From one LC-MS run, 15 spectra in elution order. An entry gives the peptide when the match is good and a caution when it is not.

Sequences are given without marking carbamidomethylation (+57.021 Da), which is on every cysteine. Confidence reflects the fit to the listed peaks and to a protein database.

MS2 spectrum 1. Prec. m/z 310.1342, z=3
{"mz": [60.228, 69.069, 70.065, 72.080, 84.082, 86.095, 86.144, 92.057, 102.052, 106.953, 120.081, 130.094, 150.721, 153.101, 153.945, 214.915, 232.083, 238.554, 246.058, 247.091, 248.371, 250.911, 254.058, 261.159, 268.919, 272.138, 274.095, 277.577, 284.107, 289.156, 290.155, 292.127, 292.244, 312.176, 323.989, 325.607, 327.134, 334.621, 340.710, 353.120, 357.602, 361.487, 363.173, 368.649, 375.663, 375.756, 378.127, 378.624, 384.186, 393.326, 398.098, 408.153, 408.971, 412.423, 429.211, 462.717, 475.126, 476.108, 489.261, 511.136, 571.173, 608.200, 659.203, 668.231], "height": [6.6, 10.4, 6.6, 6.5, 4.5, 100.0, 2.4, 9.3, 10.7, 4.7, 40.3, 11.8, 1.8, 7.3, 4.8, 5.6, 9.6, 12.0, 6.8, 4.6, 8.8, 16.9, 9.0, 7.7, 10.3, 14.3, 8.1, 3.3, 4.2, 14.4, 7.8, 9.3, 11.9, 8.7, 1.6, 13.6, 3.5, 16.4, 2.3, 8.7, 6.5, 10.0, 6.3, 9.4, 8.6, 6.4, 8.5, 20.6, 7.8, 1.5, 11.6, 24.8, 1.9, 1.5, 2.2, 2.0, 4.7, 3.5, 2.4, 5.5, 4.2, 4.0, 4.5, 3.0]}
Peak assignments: nothing assigned
Assignment: no peptide assigned

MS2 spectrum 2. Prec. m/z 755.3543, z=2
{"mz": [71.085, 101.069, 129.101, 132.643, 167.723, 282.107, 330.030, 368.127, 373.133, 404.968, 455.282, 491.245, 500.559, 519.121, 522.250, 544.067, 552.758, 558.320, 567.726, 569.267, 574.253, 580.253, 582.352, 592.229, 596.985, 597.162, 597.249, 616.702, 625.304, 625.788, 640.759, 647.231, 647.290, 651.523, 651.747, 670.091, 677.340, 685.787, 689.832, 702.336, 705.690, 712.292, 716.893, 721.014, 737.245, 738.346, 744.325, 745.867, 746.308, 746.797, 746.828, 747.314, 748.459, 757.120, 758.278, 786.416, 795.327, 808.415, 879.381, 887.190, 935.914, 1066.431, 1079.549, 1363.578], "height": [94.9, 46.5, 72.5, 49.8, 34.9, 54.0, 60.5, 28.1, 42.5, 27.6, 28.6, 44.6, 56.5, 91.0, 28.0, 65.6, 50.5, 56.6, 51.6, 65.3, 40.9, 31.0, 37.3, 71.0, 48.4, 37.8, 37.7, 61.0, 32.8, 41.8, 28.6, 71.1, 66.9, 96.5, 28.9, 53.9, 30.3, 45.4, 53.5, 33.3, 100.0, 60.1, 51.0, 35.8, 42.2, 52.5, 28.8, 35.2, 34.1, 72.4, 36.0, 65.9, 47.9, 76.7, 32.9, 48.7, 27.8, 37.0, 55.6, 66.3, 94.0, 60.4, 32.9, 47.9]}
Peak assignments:
558.320 → y6
808.415 → y8
625.304 → y13²⁺
1363.578 → b14
129.101 → y1-H2O
746.828 → parent-NH3²⁺
Assignment: MEEGPASLDSGAPVK, carrying a sodium ion in place of a proton (+21.982 Da) at an undetermined site
Certainty: tentative

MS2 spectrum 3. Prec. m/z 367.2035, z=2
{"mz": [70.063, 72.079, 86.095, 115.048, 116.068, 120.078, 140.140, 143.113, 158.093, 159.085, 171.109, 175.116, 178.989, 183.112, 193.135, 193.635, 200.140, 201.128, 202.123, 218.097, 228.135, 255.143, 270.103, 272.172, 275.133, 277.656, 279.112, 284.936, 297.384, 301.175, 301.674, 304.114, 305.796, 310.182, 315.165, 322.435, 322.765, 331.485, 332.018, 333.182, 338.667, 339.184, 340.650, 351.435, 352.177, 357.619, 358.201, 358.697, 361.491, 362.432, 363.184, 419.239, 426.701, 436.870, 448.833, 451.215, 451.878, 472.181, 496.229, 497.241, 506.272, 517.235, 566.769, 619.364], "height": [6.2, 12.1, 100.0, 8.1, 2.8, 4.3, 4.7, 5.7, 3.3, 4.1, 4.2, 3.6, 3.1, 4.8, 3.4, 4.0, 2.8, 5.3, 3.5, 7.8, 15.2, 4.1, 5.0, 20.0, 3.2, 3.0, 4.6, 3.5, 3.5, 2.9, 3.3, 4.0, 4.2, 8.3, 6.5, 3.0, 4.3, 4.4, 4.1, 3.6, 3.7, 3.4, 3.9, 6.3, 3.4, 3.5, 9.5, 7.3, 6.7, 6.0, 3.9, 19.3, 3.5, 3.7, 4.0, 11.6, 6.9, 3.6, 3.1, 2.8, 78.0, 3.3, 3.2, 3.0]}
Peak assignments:
175.116 → y1
272.172 → y2
419.239 → y3
506.272 → y4
619.364 → y5
310.182 → y5²⁺
115.048 → b2
228.135 → b3
315.165 → b4
158.093 → y1-NH3
255.143 → y2-NH3
301.175 → y5-H2O²⁺
301.674 → y5-NH3²⁺
200.140 → a3
358.201 → parent-H2O²⁺
70.063 → P immonium
86.095 → L/I immonium
120.078 → F immonium
Assignment: GGLSFPR
Certainty: fairly confident
Precursor mass error: +0.8 ppm
From protein: succinate dehydrogenase (sdhA, I3R8D5)

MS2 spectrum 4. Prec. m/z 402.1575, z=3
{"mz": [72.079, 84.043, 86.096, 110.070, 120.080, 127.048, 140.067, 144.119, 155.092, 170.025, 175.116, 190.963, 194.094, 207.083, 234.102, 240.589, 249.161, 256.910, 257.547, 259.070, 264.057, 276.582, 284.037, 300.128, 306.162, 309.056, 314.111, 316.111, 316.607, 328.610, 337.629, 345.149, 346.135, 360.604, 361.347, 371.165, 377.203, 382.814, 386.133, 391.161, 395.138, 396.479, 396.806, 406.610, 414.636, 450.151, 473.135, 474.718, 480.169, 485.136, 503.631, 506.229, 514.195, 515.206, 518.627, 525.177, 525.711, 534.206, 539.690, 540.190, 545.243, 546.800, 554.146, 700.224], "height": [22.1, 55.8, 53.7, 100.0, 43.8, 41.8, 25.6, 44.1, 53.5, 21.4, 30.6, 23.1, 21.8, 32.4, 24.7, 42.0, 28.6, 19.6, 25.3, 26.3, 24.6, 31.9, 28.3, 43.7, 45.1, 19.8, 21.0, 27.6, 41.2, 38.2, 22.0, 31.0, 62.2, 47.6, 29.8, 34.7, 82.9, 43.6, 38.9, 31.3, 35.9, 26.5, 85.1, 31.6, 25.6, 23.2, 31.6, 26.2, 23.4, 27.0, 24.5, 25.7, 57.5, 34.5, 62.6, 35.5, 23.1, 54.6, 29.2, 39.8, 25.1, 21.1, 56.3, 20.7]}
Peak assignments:
175.116 → y1
306.162 → y2
377.203 → y3
346.135 → y5²⁺
534.206 → y8²⁺
514.195 → b4
414.636 → b6²⁺
450.151 → b7²⁺
395.138 → y6-NH3²⁺
234.102 → b2-H2O
396.479 → parent-NH3³⁺
110.070 → H immonium
120.080 → F immonium
Assignment: HNFDFEAMR and a calcium ion in place of two protons (+37.947 Da), position not fixed by the fragments
Certainty: leaning

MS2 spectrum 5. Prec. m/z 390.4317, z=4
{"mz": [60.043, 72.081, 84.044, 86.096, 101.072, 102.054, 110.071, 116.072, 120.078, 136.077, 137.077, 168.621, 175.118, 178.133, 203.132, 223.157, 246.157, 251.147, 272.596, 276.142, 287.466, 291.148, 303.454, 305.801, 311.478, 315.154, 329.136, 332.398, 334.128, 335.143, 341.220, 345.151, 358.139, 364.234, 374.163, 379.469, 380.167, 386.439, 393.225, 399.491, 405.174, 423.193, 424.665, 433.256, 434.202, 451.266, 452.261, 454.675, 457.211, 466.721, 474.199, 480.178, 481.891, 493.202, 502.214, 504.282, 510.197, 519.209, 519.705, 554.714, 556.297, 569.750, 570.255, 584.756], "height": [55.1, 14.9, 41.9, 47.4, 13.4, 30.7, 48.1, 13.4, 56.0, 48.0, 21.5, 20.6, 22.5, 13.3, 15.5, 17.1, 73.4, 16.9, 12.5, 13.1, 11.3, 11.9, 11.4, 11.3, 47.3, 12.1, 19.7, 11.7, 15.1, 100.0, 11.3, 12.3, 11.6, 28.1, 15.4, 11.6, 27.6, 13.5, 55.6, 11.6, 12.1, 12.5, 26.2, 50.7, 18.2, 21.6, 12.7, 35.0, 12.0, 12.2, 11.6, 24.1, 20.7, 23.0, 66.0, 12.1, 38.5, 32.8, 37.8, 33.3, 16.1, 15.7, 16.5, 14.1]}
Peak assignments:
175.118 → y1
246.157 → y2
393.225 → y3
556.297 → y4
519.209 → y8²⁺
554.714 → y9²⁺
251.147 → b2
364.234 → b3
451.266 → b4
345.151 → b6²⁺
502.214 → b9²⁺
510.197 → y8-H2O²⁺
433.256 → b4-H2O
493.202 → b9-H2O²⁺
223.157 → a2
60.043 → S immonium
84.044 → Q-NH3 immonium
86.096 → L/I immonium
101.072 → Q immonium
110.071 → H immonium
120.078 → F immonium
136.077 → Y immonium
Assignment: HLLSAEAQDYFAR + a calcium ion in place of two protons (+37.947 Da) (site open)
Certainty: fairly confident
From protein: ABC-type iron(III) transport system,substrate-binding protein (sfuA, I3R5I9)

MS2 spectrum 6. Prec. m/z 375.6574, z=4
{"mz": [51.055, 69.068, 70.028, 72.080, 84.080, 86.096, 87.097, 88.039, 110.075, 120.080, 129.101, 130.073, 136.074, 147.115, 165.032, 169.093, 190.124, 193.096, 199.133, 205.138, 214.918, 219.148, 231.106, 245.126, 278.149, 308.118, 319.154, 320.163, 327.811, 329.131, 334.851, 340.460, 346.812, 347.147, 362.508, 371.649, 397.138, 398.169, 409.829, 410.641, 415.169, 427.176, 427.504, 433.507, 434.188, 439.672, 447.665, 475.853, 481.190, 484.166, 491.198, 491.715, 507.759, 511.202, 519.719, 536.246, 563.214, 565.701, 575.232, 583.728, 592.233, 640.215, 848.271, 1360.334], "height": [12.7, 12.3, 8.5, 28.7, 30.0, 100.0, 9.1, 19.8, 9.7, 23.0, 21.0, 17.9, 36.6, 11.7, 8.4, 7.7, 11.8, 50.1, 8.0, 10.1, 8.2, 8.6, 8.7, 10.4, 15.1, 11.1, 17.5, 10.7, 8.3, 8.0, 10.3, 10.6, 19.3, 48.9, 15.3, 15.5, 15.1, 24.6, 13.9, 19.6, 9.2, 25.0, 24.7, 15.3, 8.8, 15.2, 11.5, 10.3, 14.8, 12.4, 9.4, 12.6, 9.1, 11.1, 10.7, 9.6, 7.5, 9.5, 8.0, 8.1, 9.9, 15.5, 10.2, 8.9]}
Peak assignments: nothing assigned
Assignment: unidentified

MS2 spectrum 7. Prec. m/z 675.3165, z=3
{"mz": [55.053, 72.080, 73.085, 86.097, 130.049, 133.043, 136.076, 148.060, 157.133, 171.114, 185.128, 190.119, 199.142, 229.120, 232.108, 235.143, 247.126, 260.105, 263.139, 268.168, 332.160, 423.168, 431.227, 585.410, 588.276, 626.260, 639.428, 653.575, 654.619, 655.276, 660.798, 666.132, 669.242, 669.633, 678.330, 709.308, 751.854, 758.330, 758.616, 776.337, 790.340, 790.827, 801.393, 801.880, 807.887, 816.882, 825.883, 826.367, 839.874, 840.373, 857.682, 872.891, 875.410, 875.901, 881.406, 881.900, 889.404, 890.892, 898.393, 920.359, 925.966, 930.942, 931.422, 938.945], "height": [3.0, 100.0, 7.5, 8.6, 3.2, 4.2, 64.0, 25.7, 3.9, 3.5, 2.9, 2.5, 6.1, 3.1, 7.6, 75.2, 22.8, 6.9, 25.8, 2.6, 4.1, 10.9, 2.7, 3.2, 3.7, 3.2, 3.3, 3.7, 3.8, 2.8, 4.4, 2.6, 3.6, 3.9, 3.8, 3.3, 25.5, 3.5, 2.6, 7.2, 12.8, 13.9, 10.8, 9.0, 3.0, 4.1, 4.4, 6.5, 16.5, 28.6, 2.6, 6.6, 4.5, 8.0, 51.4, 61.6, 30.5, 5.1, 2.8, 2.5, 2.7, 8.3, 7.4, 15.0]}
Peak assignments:
148.060 → y1
247.126 → y2
751.854 → y14²⁺
801.393 → y15²⁺
881.406 → y16²⁺
930.942 → y17²⁺
263.139 → b2
423.168 → b3
790.340 → b14²⁺
839.874 → b15²⁺
889.404 → b16²⁺
938.945 → b17²⁺
130.049 → y1-H2O
229.120 → y2-H2O
872.891 → y16-NH3²⁺
235.143 → a2
669.633 → parent-NH3³⁺
171.114 → internal-LG
199.142 → internal-VV
260.105 → internal-VC
72.080 → V immonium
86.097 → L/I immonium
133.043 → C(cam) immonium
136.076 → Y immonium
840.373 → b15²⁺ isotope
Assignment: YVCVPHEQLGMVGAVVVE with a calcium ion in place of two protons (+37.947 Da) (unlocalised)
Certainty: tentative

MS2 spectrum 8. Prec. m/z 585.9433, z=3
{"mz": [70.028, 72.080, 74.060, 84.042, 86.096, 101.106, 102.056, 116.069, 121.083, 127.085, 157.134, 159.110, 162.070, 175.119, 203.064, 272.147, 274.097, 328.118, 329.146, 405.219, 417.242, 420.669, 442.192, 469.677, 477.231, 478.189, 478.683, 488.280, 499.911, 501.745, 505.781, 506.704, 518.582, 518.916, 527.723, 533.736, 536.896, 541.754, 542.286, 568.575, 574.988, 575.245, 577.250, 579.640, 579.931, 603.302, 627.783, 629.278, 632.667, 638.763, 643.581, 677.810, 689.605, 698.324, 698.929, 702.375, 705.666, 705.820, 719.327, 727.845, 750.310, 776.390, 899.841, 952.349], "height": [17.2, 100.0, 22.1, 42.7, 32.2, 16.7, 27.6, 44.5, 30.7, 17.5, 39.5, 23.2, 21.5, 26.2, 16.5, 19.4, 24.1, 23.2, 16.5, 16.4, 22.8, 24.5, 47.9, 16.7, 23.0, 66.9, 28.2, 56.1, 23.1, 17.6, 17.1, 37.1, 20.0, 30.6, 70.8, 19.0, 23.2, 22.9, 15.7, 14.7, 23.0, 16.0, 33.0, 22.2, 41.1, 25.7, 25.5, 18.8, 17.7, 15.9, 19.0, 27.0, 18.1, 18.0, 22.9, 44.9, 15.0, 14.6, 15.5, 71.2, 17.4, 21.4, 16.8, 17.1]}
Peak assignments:
175.119 → y1
417.242 → y3
488.280 → y4
603.302 → y5
702.375 → y6
627.783 → y11²⁺
727.845 → y13²⁺
518.582 → y14³⁺
203.064 → b2
719.327 → y13-NH3²⁺
579.931 → parent-H2O³⁺
72.080 → V immonium
74.060 → T immonium
86.096 → L/I immonium
102.056 → E immonium
518.916 → y14³⁺ isotope
Assignment: DSVTVVSNDVVDALER with a calcium ion in place of two protons (+37.947 Da); the site is not settled
Certainty: fairly confident
From protein: Stress response protein (usp, I3RBA8)

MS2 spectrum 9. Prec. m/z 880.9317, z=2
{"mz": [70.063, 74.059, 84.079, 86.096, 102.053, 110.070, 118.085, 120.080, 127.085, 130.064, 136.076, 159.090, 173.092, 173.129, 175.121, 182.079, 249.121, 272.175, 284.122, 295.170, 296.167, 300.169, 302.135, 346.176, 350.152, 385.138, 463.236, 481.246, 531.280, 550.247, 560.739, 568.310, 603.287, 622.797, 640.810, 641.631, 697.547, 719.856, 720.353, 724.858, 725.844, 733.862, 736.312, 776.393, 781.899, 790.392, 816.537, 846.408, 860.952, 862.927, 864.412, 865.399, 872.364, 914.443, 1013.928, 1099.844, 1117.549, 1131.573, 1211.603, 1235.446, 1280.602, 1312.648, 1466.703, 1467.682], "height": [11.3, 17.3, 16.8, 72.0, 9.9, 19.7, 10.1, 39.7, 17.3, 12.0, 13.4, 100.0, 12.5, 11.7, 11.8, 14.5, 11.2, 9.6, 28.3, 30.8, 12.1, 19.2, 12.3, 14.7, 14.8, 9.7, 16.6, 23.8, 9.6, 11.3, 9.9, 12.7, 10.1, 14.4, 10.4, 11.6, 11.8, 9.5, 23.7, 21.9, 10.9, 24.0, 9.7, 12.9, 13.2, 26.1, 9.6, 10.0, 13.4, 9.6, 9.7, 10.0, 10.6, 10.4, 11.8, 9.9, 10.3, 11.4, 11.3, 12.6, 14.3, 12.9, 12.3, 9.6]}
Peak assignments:
182.079 → y1
295.170 → y2
481.246 → y3
1211.603 → y10
1312.648 → y11
302.135 → b3
550.247 → b5
736.312 → b7
864.412 → b8
1117.549 → b11
1280.602 → b12
640.810 → b12²⁺
1466.703 → b13
733.862 → b13²⁺
790.392 → b14²⁺
463.236 → y3-H2O
284.122 → b3-H2O
603.287 → b6-H2O
846.408 → b8-H2O
724.858 → b13-H2O²⁺
102.053 → a1
173.092 → a2
249.121 → internal-TF
272.175 → internal-WI-CO
300.169 → internal-WI
350.152 → internal-YW
70.063 → P immonium
74.059 → T immonium
84.079 → K-NH3 immonium
86.096 → L/I immonium
120.080 → F immonium
136.076 → Y immonium
159.090 → W immonium
Assignment: EATFTADKPGVYWIY
Certainty: confident
Precursor mass error: +1.8 ppm
From protein: Nitrous-oxide reductase (nosZ, I3R9L6)

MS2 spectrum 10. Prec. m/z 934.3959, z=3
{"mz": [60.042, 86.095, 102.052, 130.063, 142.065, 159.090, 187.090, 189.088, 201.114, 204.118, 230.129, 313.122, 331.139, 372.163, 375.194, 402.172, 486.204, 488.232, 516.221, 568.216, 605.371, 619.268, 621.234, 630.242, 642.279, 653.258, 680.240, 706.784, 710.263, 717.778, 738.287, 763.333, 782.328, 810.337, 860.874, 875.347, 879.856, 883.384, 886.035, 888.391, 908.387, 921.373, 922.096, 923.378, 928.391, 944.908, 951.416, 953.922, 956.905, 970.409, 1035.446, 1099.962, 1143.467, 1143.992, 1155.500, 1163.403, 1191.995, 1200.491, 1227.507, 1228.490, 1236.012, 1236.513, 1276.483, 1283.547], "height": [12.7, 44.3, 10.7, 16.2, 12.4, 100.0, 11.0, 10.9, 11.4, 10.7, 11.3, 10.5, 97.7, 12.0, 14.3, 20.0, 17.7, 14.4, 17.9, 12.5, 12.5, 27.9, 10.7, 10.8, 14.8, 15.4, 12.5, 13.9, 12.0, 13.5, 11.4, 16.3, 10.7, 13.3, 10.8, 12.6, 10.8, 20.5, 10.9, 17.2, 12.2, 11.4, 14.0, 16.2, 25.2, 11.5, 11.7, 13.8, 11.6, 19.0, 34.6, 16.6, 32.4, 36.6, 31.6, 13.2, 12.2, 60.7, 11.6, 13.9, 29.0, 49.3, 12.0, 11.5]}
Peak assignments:
375.194 → y3
619.268 → y5
782.328 → y6
883.384 → y7
970.409 → y8
1155.500 → y10
1283.547 → y11
642.279 → y11²⁺
763.333 → y13²⁺
888.391 → y15²⁺
953.922 → y16²⁺
1035.446 → y17²⁺
1099.962 → y18²⁺
1143.467 → y19²⁺
1200.491 → y20²⁺
1236.012 → y21²⁺
331.139 → b3
402.172 → b4
516.221 → b5
1163.403 → b10
1276.483 → b11
944.908 → y16-H2O²⁺
1191.995 → y20-NH3²⁺
1227.507 → y21-NH3²⁺
928.391 → parent-H2O³⁺
189.088 → internal-ST
372.163 → internal-WAN
86.095 → L/I immonium
159.090 → W immonium
1236.513 → y21²⁺ isotope
Assignment: SGWANSEYMDLIEQGQSTYDEAER with a sodium ion in place of a proton (+21.982 Da) (unlocalised)
Certainty: fairly confident
From protein: ABC transporter substrate-binding protein (oppA, I3R270)

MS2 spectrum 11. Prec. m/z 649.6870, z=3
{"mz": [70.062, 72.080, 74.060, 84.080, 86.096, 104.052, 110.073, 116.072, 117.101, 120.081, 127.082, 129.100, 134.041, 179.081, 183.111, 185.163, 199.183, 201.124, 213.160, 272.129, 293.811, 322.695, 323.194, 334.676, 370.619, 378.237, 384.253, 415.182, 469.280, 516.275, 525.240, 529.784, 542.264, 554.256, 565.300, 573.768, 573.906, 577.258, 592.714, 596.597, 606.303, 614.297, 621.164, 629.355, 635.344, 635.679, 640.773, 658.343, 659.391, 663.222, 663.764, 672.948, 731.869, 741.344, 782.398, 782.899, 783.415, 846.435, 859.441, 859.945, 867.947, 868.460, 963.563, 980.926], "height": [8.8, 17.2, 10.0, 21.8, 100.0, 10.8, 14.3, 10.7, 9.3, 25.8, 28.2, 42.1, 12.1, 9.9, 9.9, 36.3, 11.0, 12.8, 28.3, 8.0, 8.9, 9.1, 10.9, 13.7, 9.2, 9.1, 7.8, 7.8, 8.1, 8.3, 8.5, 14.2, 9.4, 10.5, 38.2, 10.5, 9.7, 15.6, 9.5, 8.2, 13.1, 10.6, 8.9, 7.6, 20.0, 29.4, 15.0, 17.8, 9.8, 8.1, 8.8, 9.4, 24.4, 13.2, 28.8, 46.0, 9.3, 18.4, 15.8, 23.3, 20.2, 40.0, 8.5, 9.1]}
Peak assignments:
322.695 → y5²⁺
529.784 → y9²⁺
565.300 → y10²⁺
658.343 → y11²⁺
731.869 → y12²⁺
782.398 → y13²⁺
867.947 → y14²⁺
213.160 → b2
859.441 → y14-NH3²⁺
185.163 → a2
415.182 → internal-LDAD
606.303 → internal-K[+43.0058]TFW
72.080 → V immonium
74.060 → T immonium
86.096 → L/I immonium
120.081 → F immonium
782.899 → y13²⁺ isotope
859.945 → y14-NH3²⁺ isotope
Assignment: IVK[+43.0058]TFWALDADLAERR
Certainty: tentative

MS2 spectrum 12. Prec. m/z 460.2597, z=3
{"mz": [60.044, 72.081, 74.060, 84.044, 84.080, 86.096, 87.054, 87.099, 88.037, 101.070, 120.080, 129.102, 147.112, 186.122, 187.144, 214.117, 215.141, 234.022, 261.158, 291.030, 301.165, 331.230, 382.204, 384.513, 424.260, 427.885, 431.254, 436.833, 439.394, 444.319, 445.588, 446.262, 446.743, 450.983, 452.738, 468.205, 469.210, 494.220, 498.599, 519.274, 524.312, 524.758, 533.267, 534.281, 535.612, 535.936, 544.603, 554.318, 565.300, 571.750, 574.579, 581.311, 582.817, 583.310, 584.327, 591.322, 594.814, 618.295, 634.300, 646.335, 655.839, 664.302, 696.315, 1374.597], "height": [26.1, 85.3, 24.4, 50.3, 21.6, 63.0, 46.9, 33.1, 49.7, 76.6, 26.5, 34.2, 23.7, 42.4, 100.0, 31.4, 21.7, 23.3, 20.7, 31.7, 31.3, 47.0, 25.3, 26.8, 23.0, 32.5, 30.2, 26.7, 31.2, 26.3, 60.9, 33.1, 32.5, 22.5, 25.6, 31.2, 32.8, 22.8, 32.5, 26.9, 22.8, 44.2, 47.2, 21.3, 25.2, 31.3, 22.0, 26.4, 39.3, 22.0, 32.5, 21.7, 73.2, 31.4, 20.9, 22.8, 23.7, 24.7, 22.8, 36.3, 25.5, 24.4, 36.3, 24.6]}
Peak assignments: nothing assigned
Assignment: no confident match

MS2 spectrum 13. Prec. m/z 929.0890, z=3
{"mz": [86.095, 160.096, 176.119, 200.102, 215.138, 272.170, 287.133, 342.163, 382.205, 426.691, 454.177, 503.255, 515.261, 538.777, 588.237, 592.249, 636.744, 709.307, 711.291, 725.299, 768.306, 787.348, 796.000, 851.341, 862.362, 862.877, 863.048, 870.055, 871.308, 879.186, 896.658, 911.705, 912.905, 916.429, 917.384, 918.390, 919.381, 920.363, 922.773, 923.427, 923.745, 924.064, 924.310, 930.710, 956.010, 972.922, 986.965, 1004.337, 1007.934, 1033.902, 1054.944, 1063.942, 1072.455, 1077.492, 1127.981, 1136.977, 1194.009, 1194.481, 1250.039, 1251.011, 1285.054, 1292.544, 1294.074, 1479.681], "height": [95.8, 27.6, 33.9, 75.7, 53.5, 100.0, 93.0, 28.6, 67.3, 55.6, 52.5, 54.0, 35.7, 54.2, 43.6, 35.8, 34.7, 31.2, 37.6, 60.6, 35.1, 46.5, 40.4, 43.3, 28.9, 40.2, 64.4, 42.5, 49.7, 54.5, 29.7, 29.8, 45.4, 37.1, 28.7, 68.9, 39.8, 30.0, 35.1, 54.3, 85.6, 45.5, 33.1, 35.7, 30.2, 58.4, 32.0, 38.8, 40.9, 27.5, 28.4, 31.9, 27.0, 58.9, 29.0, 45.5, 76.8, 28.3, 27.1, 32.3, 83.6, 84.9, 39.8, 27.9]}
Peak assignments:
272.170 → y2
862.362 → y15²⁺
1007.934 → y18²⁺
1072.455 → y19²⁺
1136.977 → y20²⁺
1250.039 → y22²⁺
200.102 → b2
287.133 → b3
1063.942 → y19-NH3²⁺
1127.981 → y20-H2O²⁺
1285.054 → y23-NH3²⁺
382.205 → b4-H2O
923.427 → parent-NH3³⁺
86.095 → L/I immonium
Assignment: AQSLLEEAGYGDGFSFELATFQNPR plus a calcium ion in place of two protons (+37.947 Da), site not determined
Certainty: doubtful

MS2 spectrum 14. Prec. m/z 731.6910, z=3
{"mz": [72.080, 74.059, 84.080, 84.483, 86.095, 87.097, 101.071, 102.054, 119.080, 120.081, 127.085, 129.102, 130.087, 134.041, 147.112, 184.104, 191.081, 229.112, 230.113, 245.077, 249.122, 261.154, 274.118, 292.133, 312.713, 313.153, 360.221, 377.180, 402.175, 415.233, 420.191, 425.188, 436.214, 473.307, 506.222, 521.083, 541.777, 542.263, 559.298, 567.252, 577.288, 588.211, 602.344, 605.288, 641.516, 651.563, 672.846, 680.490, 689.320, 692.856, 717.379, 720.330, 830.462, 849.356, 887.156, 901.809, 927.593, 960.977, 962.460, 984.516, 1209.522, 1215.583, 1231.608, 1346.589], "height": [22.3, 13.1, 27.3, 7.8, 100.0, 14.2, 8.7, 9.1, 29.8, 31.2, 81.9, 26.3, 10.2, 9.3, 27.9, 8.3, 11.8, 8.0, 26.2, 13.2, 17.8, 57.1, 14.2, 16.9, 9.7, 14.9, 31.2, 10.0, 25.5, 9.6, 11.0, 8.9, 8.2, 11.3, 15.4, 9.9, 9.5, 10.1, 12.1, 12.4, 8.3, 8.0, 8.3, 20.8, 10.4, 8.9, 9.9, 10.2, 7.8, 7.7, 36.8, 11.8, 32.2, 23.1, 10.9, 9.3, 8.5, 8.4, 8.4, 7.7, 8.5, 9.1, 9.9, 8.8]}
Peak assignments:
147.112 → y1
74.059 → y1²⁺
261.154 → y2
360.221 → y3
473.307 → y4
602.344 → y5
717.379 → y6
830.462 → y7
1231.608 → y10
672.846 → y11²⁺
230.113 → b2
506.222 → b4
605.288 → b5
720.330 → b6
849.356 → b7
962.460 → b8
129.102 → y1-H2O
130.087 → y1-NH3
984.516 → y8-NH3
1346.589 → b11-NH3
245.077 → internal-DE
72.080 → V immonium
84.080 → K-NH3 immonium
86.095 → L/I immonium
101.071 → Q immonium
102.054 → E immonium
120.081 → F immonium
87.097 → L/I immonium isotope
Assignment: TQEFVDELDDK[+43.0058]LDEIVNK
Certainty: fairly confident
Precursor mass error: +1.2 ppm
From protein: Transcriptional regulator (HFX_1141, I3R3P7)

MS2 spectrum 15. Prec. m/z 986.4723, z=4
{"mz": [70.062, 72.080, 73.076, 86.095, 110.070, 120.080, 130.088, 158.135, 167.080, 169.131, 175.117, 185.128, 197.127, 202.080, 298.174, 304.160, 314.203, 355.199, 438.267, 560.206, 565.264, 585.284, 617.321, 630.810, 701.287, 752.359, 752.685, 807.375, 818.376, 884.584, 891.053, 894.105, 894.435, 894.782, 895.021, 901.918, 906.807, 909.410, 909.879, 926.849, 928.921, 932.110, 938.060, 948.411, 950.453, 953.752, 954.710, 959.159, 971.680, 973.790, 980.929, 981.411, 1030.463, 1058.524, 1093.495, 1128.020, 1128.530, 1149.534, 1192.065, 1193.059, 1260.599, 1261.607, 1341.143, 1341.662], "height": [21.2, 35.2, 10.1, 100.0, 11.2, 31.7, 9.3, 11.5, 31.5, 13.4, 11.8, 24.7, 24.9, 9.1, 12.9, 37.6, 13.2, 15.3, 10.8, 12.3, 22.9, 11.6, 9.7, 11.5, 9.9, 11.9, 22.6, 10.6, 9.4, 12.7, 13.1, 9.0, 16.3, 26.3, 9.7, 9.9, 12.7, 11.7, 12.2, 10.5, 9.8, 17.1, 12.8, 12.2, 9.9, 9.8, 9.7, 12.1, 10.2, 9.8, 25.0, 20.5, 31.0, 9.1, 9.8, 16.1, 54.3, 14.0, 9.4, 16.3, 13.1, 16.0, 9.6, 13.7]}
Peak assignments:
175.117 → y1
304.160 → y2
909.410 → y16²⁺
1128.020 → y21²⁺
752.359 → y21³⁺
1192.065 → y23²⁺
894.105 → y26³⁺
701.287 → b8
1260.599 → b13
1030.463 → b11-H2O
355.199 → internal-PSLG
70.062 → P immonium
72.080 → V immonium
86.095 → L/I immonium
110.070 → H immonium
120.080 → F immonium
894.435 → y26³⁺ isotope
1128.530 → y21²⁺ isotope
1261.607 → b13 isotope
Assignment: AGPDTGSDLFSVLPSLGAPVVAAGGSDWVVHPPHDDDER via the M+3 peak
Certainty: doubtful

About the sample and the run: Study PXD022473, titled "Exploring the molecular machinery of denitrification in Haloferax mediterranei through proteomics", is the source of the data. Source species: Haloferax mediterranei ATCC 33500. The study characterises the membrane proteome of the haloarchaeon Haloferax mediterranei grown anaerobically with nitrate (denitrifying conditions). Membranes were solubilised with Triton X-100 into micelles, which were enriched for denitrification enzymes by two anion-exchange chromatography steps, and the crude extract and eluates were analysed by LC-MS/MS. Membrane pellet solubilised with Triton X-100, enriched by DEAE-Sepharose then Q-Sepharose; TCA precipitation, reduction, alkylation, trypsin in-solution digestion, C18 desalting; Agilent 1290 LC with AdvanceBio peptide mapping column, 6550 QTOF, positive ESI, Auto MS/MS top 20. The sample: strain: R-4 (ATCC 33500); material: membrane fraction (detergent micelles); genotype: wild type; treatment: anaerobic with 50 mM nitrate (denitrifying); time: 6 days anaerobic incubation; medium: 20% salt water with 0.5% yeast extract; extract: Triton X-100 solubilised membrane proteins; method: reversed-phase peptide LC, positive ESI QTOF, Auto MS/MS. The protease used was trypsin. The experiment used CID for fragmentation.